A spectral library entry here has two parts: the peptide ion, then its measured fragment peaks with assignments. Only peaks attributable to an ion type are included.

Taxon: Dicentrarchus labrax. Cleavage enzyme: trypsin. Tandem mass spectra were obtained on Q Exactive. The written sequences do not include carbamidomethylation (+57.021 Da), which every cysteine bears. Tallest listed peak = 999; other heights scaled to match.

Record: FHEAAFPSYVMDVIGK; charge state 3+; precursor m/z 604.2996
129.102   743 "y1-H2O", 130.086   87 "y1-NH3", 136.076   999 "imm Y", 147.113   142 "y1", 186.123   99 "y2-H2O", 187.108   136 "y2-NH3", 204.134   201 "y2", 285.135   242 "b2", 317.218   136 "y3", 346.143   205 "int VMD"
414.177   192 "b3", 416.287   105 "y4", 485.214   123 "b4", 528.256   106 "a5", 531.314   155 "y5", 556.252   332 "b5", 662.354   456 "y6", 675.327   127 "a6", 703.316   644 "b6", 761.426   255 "y7"
869.394   144 "b8-H2O", 924.485   155 "y8", 1011.520   125 "y9"
Conf.: 0.99